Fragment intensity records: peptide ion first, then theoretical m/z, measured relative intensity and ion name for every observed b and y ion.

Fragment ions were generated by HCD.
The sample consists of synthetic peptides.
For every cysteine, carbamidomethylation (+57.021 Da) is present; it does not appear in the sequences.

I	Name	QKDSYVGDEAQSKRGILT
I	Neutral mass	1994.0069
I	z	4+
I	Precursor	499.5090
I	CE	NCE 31
ProductMz	Rel. Int.	Annotation
120.066	22	y1
233.150	27	y2
257.161	4	b2
311.645	16	b5++
361.179	7	b6++
372.188	3	b3
387.745	2	y7++
425.561	3	y12+++
451.775	15	y8++
458.584	11	y13+++
459.220	9	b4
487.293	73	y9++
551.814	144	y10++
559.356	19	y5
609.328	112	y11++
622.283	105	b5
622.990	9	y17+++
637.839	999	y12++
687.373	140	y13++
721.352	4	b6
768.904	6	y14++
774.483	36	y7
812.420	5	y15++
869.934	5	y16++
902.542	23	y8
973.579	11	y9

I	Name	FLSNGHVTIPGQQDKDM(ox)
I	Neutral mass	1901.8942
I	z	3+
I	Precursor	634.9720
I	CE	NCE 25
ProductMz	Rel. Int.	Annotation
166.053	326	y1
261.160	97	b2
281.080	58	y2
378.195	20	b7++
390.663	24	y6++
409.175	26	y3
428.719	50	b8++
467.700	999	y8++
485.261	17	b9++
524.202	50	y4
652.261	64	y5
656.315	18	b6
755.383	40	b7
778.362	20	y14++
780.319	31	y6
821.878	257	y15++
837.341	78	y7
856.431	104	b8
878.420	50	y16++
934.393	235	y8
969.515	298	b9

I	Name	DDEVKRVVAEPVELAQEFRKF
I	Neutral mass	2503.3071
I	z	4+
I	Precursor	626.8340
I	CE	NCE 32
ProductMz	Rel. Int.	Annotation
166.086	999	y1
231.061	173	b2
294.181	87	y2
299.179	44	y4++
360.104	157	b3
363.700	65	y5++
427.730	106	y6++
450.282	54	y3
455.250	83	y11+++
463.248	186	y7++
471.256	49	b8++
498.265	49	y12+++
519.790	170	y8++
571.296	393	b10++
584.311	159	y9++
597.351	312	y4
619.822	294	b11++
633.846	65	y10++
640.023	72	y16+++
669.357	589	b12++
682.372	398	y11++
682.721	145	y17+++
715.744	118	y18+++
726.393	444	y5
733.878	994	b13++
746.893	287	y12++
758.758	93	y19+++
782.412	178	y13++
790.420	350	b14++
825.938	125	b15++
854.452	543	y6
925.489	314	y7
1141.585	121	b10
1167.616	59	y9

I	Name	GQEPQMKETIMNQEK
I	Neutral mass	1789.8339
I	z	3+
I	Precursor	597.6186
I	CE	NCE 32
ProductMz	Rel. Int.	Annotation
147.113	216	y1
186.087	652	b2
276.155	64	y2
315.130	209	b3
518.257	273	y4
649.297	538	y5
690.336	50	y11++
738.863	999	y12++
762.381	217	y6
863.429	224	y7
992.472	250	y8
1029.467	56	b9
1120.567	211	y9
1251.607	130	y10

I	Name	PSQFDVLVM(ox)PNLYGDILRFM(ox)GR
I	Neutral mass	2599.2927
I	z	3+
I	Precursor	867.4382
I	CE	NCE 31
ProductMz	Rel. Int.	Annotation
175.119	204	y1
185.092	277	b2
313.151	661	b3
454.760	125	y7++
460.219	278	b4
526.244	66	y4
575.246	636	b5
622.316	69	y10++
674.314	318	b6
784.406	922	y13++
787.398	234	b7
857.924	777	y14++
886.467	125	b8
907.458	819	y15++
964.000	999	y16++
1013.534	530	y17++
1033.502	66	b9
1071.048	658	y18++
1144.582	490	y19++
1208.611	93	y20++
1243.625	86	y10
1252.127	210	y21++

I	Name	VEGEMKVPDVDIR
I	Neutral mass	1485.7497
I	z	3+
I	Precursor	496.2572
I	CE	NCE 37
ProductMz	Rel. Int.	Annotation
175.119	127	y1
229.118	145	b2
286.140	31	b3
288.203	999	y2
357.693	50	y6++
387.197	10	b7++
403.230	39	y3
415.182	27	b4
471.274	6	y8++
502.298	228	y4
536.795	2	y9++
617.325	95	y5
629.827	8	y11++
674.318	63	b6
694.348	10	y12++
714.378	747	y6
773.386	12	b7
813.446	207	y7
941.541	77	y8
1072.582	24	y9

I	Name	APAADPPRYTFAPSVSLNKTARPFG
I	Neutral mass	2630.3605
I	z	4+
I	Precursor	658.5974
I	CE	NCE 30
ProductMz	Rel. Int.	Annotation
169.097	284	b2
223.108	10	y2
240.134	155	b3
311.171	45	b4
320.160	47	y3
388.724	24	y7++
426.198	132	b5
445.746	40	y8++
458.589	11	y13+++
476.262	14	y4
502.288	29	y9++
520.762	7	b10++
545.804	58	y10++
547.299	59	y5
594.296	42	b11++
595.338	14	y11++
629.814	26	b12++
638.854	8	y12++
648.346	167	y6
671.362	5	y18+++
678.341	15	b13++
687.380	108	y13++
703.713	11	y19+++
721.857	19	b14++
722.899	23	y14++
736.064	999	y20+++
771.391	25	b15++
774.406	65	y21+++
776.441	66	y7
796.433	9	y15++
798.085	145	y22+++
814.907	7	b16++
821.764	381	y23+++
854.115	68	y24+++
890.484	104	y8
1003.568	26	y9
1090.600	62	y10
1103.592	11	y20++
1187.584	14	b11
1258.621	8	b12
1276.701	6	y12

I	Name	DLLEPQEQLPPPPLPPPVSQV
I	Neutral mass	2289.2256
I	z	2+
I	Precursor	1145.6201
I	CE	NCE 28
ProductMz	Rel. Int.	Annotation
229.118	32	b2
333.177	35	y3
471.245	26	b4
529.298	46	y5
626.351	171	y6
723.404	999	y7
825.399	26	b7
953.457	73	b8
1030.593	72	y10
1066.542	261	b9
1127.646	85	y11
1163.594	36	b10
1224.699	406	y12

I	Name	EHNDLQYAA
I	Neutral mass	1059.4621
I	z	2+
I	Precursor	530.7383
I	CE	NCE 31
ProductMz	Rel. Int.	Annotation
161.092	260	y2
267.109	107	b2
305.135	41	b5++
324.155	47	y3
369.164	66	b6++
381.152	36	b3
450.696	41	b7++
496.179	183	b4
609.263	426	b5
737.321	999	b6
900.385	320	b7

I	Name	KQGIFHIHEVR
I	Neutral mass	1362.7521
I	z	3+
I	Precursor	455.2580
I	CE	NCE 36
ProductMz	Rel. Int.	Annotation
175.119	543	y1
257.161	45	b2
270.648	321	y4++
274.187	666	y2
395.720	224	y6++
403.230	273	y3
469.254	87	y7++
540.289	999	y4
554.307	34	y9++
574.335	103	b5
653.373	631	y5
790.432	330	y6
937.500	229	y7

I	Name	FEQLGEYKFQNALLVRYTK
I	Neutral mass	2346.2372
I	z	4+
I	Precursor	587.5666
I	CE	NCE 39
ProductMz	Rel. Int.	Annotation
147.113	646	y1
248.160	106	y2
277.118	611	b2
333.700	39	y5++
390.242	138	y6++
405.177	282	b3
446.784	121	y7++
482.303	27	y8++
494.293	42	y12+++
539.324	67	y9++
548.647	45	y13+++
567.325	319	y4
603.354	68	y10++
610.668	61	y15+++
666.393	687	y5
676.888	174	y11++
740.935	120	y12++
779.477	999	y6
822.467	163	y13++
892.561	565	y7
915.499	180	y15++
963.599	285	y8
972.041	47	y16++
1077.641	262	y9
1205.700	102	y10
1352.769	198	y11

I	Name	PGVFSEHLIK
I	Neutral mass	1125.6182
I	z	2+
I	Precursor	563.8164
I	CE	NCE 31
ProductMz	Rel. Int.	Annotation
147.113	563	y1
155.081	999	b2
254.150	734	b3
260.197	325	y2
373.281	94	y3
377.680	269	b7++
401.218	162	b4
434.222	348	b8++
437.245	76	y7++
486.779	90	y8++
490.764	53	b9++
510.340	133	y4
515.290	204	y9++
639.382	150	y5
726.414	563	y6
754.352	214	b7
867.436	275	b8
873.483	957	y7
972.551	288	y8
980.520	251	b9
1029.573	651	y9

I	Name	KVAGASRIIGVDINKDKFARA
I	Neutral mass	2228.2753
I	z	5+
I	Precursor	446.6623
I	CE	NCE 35
ProductMz	Rel. Int.	Annotation
198.124	34	y5+++
228.171	138	b2
232.634	34	y4++
246.156	131	y2
296.682	60	y5++
299.208	48	b3
317.193	426	y3
335.703	397	b7++
354.195	46	y6++
354.873	106	y9+++
356.229	56	b4
392.245	278	b8++
393.216	125	y10+++
418.243	325	y7++
427.266	21	b5
448.787	128	b9++
464.262	491	y4
475.264	970	y8++
477.298	866	b10++
526.832	132	b11++
531.806	517	y9++
584.346	306	b12++
589.320	999	y10++
592.357	471	y5
601.679	91	y16+++
625.358	117	y17+++
638.370	65	b18+++
638.854	58	y11++
644.366	362	y18+++
667.365	152	y12++
668.045	150	y19+++
670.399	73	b7
707.383	603	y6
835.478	159	y7
896.568	22	b9
949.521	119	y8
953.589	26	b10

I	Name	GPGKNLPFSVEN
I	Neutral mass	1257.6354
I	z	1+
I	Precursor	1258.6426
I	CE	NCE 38
ProductMz	Rel. Int.	Annotation
133.061	77	y1
155.081	829	b2
212.103	344	b3
262.103	226	y2
340.198	999	b4
454.241	727	b5
567.325	738	b6
664.378	75	b7
692.325	312	y6
811.446	87	b8
898.478	81	b9